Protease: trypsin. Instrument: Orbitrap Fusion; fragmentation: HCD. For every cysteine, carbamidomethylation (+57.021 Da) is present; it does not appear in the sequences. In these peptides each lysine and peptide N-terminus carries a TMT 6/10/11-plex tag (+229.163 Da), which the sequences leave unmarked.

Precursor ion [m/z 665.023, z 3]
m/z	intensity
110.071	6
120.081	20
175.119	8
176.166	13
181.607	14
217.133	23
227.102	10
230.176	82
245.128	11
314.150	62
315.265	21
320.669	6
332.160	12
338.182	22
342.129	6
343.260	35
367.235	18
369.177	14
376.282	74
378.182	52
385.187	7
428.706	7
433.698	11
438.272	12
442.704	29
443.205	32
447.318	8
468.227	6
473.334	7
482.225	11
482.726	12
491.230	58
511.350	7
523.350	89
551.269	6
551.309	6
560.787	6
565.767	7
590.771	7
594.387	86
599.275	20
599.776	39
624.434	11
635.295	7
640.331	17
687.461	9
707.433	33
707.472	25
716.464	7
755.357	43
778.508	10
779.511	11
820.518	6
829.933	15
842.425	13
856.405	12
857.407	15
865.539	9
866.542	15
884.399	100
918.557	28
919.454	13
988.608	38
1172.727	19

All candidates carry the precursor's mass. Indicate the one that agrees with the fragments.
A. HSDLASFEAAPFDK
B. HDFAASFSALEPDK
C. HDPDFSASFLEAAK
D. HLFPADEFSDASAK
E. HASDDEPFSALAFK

HASDDEPFSALAFK, candidate E. Count of matched b and y ions: 2 for A, 2 for B, 3 for C, 3 for D and 15 for E.

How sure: 99%
Labelled peaks:
- b6, 884.399
- y2, 523.350
- y3, 594.387
- y1, 376.282
- b7^2+, 491.230
- b5^2+, 378.182
- b5, 755.357
- b6^2+ isotope, 443.205
- b6^2+, 442.704
- y4, 707.472
- PF-CO internal, 217.133
- b9-H2O^2+, 599.275
- immonium F, 120.081
- b1, 367.235
- b4, 640.331
- b5-H2O^2+, 369.177
- b2, 438.272
- a6, 856.405
- b7-H2O^2+ isotope, 482.726
- b7-H2O^2+, 482.225
- PF internal, 245.128
- b6-H2O^2+, 433.698
- EP internal, 227.102
- y5, 778.508
- y6, 865.539
- immonium H, 110.071
- b4^2+, 320.669